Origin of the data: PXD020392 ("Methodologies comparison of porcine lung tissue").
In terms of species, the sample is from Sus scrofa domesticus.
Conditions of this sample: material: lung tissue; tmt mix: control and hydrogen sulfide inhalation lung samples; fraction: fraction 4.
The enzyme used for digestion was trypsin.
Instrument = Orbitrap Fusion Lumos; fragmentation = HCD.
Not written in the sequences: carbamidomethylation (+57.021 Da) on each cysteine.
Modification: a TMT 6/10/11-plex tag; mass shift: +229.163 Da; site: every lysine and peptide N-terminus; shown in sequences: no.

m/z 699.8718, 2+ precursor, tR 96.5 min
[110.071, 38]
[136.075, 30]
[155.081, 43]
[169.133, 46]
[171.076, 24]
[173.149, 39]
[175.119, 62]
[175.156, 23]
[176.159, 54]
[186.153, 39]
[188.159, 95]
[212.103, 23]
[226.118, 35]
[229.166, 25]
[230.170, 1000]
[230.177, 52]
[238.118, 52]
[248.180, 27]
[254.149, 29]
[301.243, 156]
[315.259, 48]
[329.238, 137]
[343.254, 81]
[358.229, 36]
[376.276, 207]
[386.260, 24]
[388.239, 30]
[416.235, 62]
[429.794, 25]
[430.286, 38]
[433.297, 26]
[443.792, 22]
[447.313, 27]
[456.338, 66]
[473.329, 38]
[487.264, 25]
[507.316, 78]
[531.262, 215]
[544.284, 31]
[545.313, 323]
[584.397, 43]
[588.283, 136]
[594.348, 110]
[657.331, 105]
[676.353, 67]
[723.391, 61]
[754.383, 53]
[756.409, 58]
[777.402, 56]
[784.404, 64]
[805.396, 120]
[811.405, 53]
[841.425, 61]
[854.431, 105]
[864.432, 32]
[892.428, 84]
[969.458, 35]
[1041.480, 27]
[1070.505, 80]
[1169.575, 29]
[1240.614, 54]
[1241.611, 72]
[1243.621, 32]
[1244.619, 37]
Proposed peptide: VTDMESMK (0.99)
Mods: only the fixed ones
Formula: C53[13C]8H105N11[15N]2O19S2
Mass error: -0.7 ppm
Cleavages seen: 7 of 7
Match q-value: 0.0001
Taxon: Sus scrofa
Measured neutral mass: 1397.729 Da
Stretches of unproven order: none
Peak annotations:
ion	m/z
intact tag	230.170
a1	301.243
b1	329.238
y1	376.276
b2	430.286
y2	507.316
b3	545.313
y3	594.348
b4	676.353
y4	723.391
a5	777.402
b5	805.396
y5	854.431
a6	864.432
b6	892.428
y6	969.458
y7	1070.505